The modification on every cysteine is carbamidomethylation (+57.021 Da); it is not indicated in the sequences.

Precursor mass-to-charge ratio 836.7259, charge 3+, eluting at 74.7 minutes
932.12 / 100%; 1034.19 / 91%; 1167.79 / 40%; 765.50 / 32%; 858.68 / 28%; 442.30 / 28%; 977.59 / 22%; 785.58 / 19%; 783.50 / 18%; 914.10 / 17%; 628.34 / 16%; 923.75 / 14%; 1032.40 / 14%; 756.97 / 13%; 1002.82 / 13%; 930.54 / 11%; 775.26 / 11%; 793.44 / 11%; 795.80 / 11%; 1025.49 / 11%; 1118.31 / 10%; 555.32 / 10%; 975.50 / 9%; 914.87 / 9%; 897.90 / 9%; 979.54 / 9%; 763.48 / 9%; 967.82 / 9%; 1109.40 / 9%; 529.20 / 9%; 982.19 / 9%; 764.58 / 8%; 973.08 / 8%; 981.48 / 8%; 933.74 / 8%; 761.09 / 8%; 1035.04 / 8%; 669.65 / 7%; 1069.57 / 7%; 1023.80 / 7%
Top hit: [+27.9949]-SASGDTVFWGEHFEFNNLPAVR
Probability: 70%
Next best: S[+27.9949]ASGDTVFWGEHFEFNNLPAVR (5%); SAS[+27.9949]GDTVFWGEHFEFNNLPAVR (5%)
The peaks do not settle the modification site.
Annotation (best match):
442.30	y4
555.32	y5
783.50	y7
930.54	y8
858.68	y14(2+)
932.12	y15(2+)
981.48	y16(2+)
1032.40	y17(2+)
793.44	b8
979.54	b9
977.59	b17(2+)
1034.19	b18(2+)
1167.79	b21(2+)
1023.80	y17-NH3(2+)
529.20	b6-H2O
628.34	b7-H2O
765.50	y13(2+) or y7-H2O
1118.31	y19(2+) or b20(2+)

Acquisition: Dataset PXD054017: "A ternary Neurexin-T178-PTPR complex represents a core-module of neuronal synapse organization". The study covers Mus musculus and Rattus norvegicus. Proteolytic enzyme: trypsin. Fragment masses are of low resolution, good to about 0.5 m/z.